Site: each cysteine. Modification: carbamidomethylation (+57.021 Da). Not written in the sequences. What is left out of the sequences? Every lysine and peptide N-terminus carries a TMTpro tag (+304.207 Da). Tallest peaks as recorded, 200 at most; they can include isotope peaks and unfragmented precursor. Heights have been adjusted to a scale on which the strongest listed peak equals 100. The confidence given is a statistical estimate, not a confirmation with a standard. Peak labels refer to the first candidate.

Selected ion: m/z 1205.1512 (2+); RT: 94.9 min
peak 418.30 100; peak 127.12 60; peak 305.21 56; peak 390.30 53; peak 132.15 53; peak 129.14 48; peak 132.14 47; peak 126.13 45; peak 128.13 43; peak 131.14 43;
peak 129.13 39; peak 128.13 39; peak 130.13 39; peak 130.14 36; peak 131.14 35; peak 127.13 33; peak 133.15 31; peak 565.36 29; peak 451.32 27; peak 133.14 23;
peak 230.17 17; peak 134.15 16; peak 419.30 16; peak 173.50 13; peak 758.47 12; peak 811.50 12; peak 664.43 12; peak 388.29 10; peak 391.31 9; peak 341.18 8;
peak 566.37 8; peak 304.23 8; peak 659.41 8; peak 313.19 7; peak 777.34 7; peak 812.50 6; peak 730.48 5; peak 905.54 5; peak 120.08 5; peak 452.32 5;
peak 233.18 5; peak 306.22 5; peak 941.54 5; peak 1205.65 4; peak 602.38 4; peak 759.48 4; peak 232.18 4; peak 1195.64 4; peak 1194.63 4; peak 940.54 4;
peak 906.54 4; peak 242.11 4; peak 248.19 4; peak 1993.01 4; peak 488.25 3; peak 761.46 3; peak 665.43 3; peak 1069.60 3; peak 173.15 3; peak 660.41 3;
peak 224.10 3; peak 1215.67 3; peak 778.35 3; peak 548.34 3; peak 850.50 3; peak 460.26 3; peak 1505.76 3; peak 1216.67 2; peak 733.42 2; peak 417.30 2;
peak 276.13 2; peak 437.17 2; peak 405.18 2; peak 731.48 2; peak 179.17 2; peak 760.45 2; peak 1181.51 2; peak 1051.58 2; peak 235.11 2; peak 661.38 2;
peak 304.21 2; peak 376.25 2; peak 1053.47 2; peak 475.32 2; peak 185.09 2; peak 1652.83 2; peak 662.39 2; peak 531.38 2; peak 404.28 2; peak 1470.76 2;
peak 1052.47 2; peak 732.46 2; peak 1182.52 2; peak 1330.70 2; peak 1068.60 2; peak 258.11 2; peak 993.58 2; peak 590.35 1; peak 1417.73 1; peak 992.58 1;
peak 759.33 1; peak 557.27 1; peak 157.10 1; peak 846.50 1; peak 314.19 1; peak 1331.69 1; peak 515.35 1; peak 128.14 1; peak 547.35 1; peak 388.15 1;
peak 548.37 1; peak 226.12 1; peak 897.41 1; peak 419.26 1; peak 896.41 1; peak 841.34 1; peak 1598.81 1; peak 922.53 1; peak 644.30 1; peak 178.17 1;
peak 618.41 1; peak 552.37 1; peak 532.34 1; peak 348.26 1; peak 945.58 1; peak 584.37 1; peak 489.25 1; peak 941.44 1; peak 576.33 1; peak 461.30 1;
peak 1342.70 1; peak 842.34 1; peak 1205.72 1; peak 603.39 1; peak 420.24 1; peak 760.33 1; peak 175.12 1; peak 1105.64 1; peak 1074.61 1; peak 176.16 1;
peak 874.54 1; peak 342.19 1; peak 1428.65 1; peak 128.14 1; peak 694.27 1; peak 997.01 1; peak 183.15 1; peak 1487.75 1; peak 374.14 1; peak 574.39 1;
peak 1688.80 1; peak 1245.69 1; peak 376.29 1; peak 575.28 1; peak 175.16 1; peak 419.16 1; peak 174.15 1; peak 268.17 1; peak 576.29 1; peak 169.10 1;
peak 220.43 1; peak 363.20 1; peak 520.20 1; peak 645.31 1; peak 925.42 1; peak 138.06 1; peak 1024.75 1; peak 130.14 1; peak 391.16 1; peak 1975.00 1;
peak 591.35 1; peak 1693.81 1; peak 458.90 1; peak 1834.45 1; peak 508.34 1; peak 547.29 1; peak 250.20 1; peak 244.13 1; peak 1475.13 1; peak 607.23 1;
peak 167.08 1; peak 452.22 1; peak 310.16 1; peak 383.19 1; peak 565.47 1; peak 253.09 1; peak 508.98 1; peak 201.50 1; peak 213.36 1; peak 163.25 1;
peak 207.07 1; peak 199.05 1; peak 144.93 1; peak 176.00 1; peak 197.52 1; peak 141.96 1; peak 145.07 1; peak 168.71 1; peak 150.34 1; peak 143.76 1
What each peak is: 451.32: y1 +K | 565.36: y2 +N | 664.43: y3 +V | 811.50: y4 +F | 940.54: y5 +E | 1068.60: y6 +Q | 1215.67: y7 +F | 1330.70: y8 +D | 1417.73: y9 +S | 418.30: b1 +L | 515.35: b2 +P | 602.38: b3 +S | 659.41: b4 +G | 758.47: b5 +V | 905.54: b6 +F | 992.58: b7 +S | 1194.63: b9 +SD | 1598.81: b12 +FQE | 547.35: y2-H2O | 548.34: y2-NH3 | 922.53: y5-H2O | 1051.58: y6-NH3 | 584.37: b3-H2O | 390.30: a1 | 574.39: a3 | 730.48: a5 | 157.10: internal GV | 167.08: internal PS-H2O | 185.09: internal PS | 224.10: internal PSG-H2O | 226.12: internal SGV-H2O | 235.11: internal FS | 242.11: internal PSG | 244.13: internal SGV | 258.11: internal QE | 276.13: internal FQ | 341.18: internal PSGV | 391.16: internal DFQ | 405.18: internal FQE | 437.17: internal FSSD | 488.25: internal PSGVF | 520.20: internal DFQE | 575.28: internal PSGVFS | 120.08: imm. F | 305.21: whole tag | 126.13: reporter | 127.12: reporter | 127.13: reporter | 128.13: reporter | 128.13: reporter | 128.14: reporter | 128.14: reporter | 129.13: reporter | 129.14: reporter | 130.13: reporter | 130.14: reporter | 130.14: reporter | 131.14: reporter | 131.14: reporter | 132.14: reporter | 132.15: reporter | 133.14: reporter | 133.15: reporter | 134.15: reporter | 306.22: whole tag 13C | 342.19: internal PSGV 13C | 391.31: a1 13C | 419.30: b1 13C | 452.32: y1 13C | 489.25: internal PSGVF 13C | 566.37: y2 13C | 603.39: b3 13C | 660.41: b4 13C | 665.43: y3 13C | 731.48: a5 13C | 759.48: b5 13C | 812.50: y4 13C | 906.54: b6 13C | 941.54: y5 13C | 993.58: b7 13C | 1195.64: b9 13C | 1216.67: y7 13C | 1331.69: y8 13C
Potential peptides:
- LPSGVFSSDFQEFVNK (99%)
Modified residues: only the fixed ones
Precursor mass error: +0.2 ppm
Backbone bonds with an ion: 15 of 15
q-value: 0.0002
Stretches of unproven order: none

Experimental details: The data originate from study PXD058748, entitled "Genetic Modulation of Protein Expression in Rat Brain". Material from Rattus norvegicus was analysed. Experimental condition: material: whole brain. The digestion used trypsin. MS instrument: Orbitrap Fusion | fragmentation: HCD.